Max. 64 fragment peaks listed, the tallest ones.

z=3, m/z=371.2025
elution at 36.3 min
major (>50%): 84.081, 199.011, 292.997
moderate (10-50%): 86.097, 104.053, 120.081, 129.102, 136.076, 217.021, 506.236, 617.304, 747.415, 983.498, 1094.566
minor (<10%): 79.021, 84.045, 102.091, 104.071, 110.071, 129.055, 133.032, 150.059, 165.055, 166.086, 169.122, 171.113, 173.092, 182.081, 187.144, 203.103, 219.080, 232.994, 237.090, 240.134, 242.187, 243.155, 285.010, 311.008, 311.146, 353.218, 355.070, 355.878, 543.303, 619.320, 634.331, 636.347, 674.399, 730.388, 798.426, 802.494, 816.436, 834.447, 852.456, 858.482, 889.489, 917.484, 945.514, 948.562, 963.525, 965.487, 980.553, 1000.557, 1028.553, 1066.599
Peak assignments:
- 84.081: immonium K-NH3
- 86.097: immonium L/I
- 104.053: immonium M
- 120.081: immonium F
- 150.059: y(1)+
- 219.080: y(2)-H2O+
- 237.090: y(2)+
- 506.236: int SRFD
- 617.304: b(5)-NH3+
- 634.331: b(5)+
- 730.388: b(6)-NH3+
- 747.415: b(6)+
- 858.482: b(7)-NH3+
- 945.514: b(8)-NH3+
- 965.487: y(8)-H2O+
- 983.498: y(8)+
Putative peptide: KSRFDIKSM
Probability correct: 0.99
Runners-up: none close
Modified residues: none
Molecular formula: C48H82N14O14S
Mass error: +0.1 ppm

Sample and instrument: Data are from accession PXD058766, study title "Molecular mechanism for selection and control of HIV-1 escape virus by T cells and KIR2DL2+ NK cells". Species in the dataset: Homo sapiens and Human immunodeficiency virus 1. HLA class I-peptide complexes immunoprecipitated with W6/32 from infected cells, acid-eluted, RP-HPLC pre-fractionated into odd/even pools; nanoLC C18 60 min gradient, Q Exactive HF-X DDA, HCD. Conditions of this sample: strain: CD4.221-C*12:02; material: B lymphoblastoid cells; treatment: HIV-1 NL4-3 PolV472A infection; genotype: virus Pol V472A mutant; time: 3 days post infection; extract: HLA class I peptides (W6/32 immunoprecipitation); fraction: even fraction pool. The peptides went into the measurement without being digested by a protease.